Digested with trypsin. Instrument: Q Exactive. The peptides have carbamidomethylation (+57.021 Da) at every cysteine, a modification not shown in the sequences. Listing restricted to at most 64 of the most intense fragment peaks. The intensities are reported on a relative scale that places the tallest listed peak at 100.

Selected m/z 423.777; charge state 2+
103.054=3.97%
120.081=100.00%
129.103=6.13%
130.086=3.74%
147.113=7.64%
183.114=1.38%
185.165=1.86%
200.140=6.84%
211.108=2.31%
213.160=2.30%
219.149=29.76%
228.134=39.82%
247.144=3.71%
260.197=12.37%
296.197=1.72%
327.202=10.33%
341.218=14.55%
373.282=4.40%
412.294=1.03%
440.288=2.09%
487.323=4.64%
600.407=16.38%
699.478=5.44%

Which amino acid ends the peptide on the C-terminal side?
The residue is lysine (K).

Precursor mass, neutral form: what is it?
Multiplying (m/z − 1.00728) by 2 gives a neutral mass of 845.539 Da.

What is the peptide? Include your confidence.
FVINILK (confidence 99%)

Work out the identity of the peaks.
[(120.081, "immonium F"), (129.103, "y1-H2O"), (130.086, "y1-NH3"), (147.113, "y1"), (185.165, "VI-CO internal"), (200.140, "IN-CO internal"), (213.160, "VI internal"), (219.149, "a2"), (228.134, "IN internal"), (247.144, "b2"), (260.197, "y2"), (327.202, "VIN internal"), (341.218, "INI internal"), (373.282, "y3"), (440.288, "VINI internal"), (487.323, "y4"), (600.407, "y5"), (699.478, "y6")]

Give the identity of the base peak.
Peak at m/z 120.081, assigned immonium F: the immonium ion of phenylalanine.